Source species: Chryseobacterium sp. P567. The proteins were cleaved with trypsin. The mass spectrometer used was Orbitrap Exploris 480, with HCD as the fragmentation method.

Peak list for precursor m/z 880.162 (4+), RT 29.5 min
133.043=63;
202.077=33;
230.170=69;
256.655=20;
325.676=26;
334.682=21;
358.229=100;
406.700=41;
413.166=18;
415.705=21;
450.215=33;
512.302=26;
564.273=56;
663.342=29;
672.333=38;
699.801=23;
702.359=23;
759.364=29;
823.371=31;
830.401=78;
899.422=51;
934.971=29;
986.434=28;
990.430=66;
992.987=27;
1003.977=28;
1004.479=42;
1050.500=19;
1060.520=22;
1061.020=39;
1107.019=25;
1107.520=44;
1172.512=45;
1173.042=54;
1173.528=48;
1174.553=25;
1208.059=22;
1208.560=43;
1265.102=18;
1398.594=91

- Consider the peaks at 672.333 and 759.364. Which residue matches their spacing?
  Delta = 87.031; match: serine (S) (residue mass 87.032).

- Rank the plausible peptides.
  (tmt)-QPGC(cam)SAC(cam)LAMNDDK(tmt)IPEGEYC(cam)VSTSNR
ID confidence: 99%

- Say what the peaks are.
  y5+ at 564.273; y6+ at 663.342; y7+ at 823.371; y8+ at 986.434; y12+ at 1398.594; y12++ at 699.801; y14++ at 934.971; y17++ at 1107.019; y19++ at 1208.059; b1+ at 358.229; b3+ at 512.302; b4+ at 672.333; b5+ at 759.364; b6+ at 830.401; b7+ at 990.430; b9+ at 1174.553; b14++ at 1003.977; b15++ at 1060.520; int PEGE at 413.166; int NDDK(tmt) at 702.359; immonium C(cam) at 133.043; whole tag at 230.170; b14++ M+1 at 1004.479; b15++ M+1 at 1061.020; y17++ M+1 at 1107.520; y19++ M+1 at 1208.560

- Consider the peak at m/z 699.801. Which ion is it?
  At m/z 699.801: y12++, corresponding to the last 12 residues (PEGEYCVSTSNR), charge 2+.

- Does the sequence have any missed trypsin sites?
  The count is 1, after K14.

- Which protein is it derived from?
  3-isopropylmalate dehydratase large subunit (leuC, A0AAD1DTY5, Chryseobacterium indologenes), residues 400 to 426; the same sequence is also encoded elsewhere (other genes: 1).

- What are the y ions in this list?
  y5, y6, y7, y8, y12, y14, y17 and y19.